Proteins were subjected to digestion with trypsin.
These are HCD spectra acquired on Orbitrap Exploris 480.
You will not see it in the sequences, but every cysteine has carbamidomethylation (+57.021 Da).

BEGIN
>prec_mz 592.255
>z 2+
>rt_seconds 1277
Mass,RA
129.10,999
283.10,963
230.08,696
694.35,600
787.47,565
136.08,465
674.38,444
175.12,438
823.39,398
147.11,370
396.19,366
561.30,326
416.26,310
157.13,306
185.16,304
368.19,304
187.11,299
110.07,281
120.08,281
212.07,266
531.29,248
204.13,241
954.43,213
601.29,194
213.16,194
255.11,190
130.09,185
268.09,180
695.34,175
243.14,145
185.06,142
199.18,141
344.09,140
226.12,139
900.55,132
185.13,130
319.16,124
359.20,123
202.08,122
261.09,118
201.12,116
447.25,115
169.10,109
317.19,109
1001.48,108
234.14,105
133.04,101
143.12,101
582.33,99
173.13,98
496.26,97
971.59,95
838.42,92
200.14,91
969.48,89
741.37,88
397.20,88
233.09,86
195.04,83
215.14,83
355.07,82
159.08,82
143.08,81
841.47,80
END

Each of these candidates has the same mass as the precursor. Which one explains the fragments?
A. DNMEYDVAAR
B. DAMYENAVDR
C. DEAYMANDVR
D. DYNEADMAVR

The answer is A.

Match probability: 0.99
Assignments: 136.08 [imm(Y)], 175.12 [y1], 202.08 [a2], 212.07 [b2-H2O], 230.08 [b2], 317.19 [y3], 344.09 [b3-NH3], 416.26 [y4], 531.29 [y5], 694.35 [y6], 823.39 [y7], 954.43 [y8]